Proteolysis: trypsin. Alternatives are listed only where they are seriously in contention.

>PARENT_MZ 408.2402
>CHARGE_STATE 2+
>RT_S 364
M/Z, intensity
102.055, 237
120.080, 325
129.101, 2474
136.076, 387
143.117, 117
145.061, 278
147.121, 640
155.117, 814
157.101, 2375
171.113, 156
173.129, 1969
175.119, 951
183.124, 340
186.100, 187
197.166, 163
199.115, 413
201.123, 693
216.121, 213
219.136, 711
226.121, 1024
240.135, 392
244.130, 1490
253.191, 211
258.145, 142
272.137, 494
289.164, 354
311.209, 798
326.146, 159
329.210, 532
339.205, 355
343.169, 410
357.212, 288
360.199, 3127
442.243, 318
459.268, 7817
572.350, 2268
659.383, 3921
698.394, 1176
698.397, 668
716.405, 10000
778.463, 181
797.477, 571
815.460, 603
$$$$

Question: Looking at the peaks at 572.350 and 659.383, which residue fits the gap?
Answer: The gap equals 87.033 and corresponds to serine (S), which has a residue mass of 87.032.

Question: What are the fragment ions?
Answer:
- 175.119: y1 +R
- 289.164: y2 +N
- 360.199: y3 +A
- 459.268: y4 +V
- 572.350: y5 +I
- 659.383: y6 +S
- 716.405: y7 +G
- 244.130: b3 +VGS
- 357.212: b4 +I
- 272.137: y2-NH3
- 343.169: y3-NH3
- 442.243: y4-NH3
- 698.394: y7-H2O
- 226.121: b3-H2O
- 339.205: b4-H2O
- 129.101: a2
- 143.117: VA-CO internal
- 145.061: GS internal
- 171.113: VA internal
- 173.129: SI-CO internal
- 201.123: SI internal
- 240.135: GSI-H2O internal
- 258.145: GSI internal

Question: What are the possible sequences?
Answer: VGSIVANR
Estimated confidence: confident, 99%